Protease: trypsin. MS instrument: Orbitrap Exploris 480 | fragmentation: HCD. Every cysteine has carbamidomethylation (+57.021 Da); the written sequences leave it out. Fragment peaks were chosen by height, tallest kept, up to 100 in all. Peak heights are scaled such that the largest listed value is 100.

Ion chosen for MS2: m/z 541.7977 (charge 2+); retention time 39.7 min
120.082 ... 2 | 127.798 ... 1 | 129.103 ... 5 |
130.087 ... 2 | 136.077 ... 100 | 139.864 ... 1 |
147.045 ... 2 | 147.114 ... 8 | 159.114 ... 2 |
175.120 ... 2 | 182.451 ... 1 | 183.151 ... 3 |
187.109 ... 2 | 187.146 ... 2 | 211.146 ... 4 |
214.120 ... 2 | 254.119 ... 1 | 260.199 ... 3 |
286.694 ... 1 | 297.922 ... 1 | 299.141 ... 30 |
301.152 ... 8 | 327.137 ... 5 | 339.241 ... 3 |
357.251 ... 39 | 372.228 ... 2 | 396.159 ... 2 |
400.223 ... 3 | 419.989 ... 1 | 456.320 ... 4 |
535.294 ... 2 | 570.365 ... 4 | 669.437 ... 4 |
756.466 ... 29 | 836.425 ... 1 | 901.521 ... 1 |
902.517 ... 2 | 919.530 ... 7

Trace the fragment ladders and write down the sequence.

From precursor m/z 541.7977 and charge 2+, the neutral mass comes to 1081.581 Da.

y series, read from the C-terminus, starting from water plus a proton (19.018):
y1 147.114: +128.096 = K
y2 260.199: +113.085 = L/I
y3 357.251: +97.052 = P
y4 456.320: +99.069 = V
y5 570.365: +114.045 = N
y6 669.437: +99.072 = V
y7 756.466: +87.029 = S
y8 919.530: +163.064 = Y
Final y -> MH+: 163.06 = Y

This spectrum was matched to YYSVNVPLK, which has a computed mass of 1081.581 Da. The mass differences alone cannot distinguish L from I.

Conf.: secure
Marked peaks: 129.103 -> y1-H2O+ | 130.087 -> y1-NH3+ | 136.077 -> Y immonium | 147.114 -> y1+ | 159.114 -> int(SV-CO) | 183.151 -> int(PL-CO) | 187.109 -> int(SV) | 211.146 -> int(PL) | 214.120 -> int(VN) | 260.199 -> y2+ | 299.141 -> a2+ | 301.152 -> int(SVN) | 327.137 -> b2+ | 339.241 -> y3-H2O+ | 357.251 -> y3+ | 396.159 -> b3-H2O+ | 400.223 -> int(SVNV) | 456.320 -> y4+ | 570.365 -> y5+ | 669.437 -> y6+ | 756.466 -> y7+ | 901.521 -> y8-H2O+ | 902.517 -> y8-H2O+ 13C | 919.530 -> y8+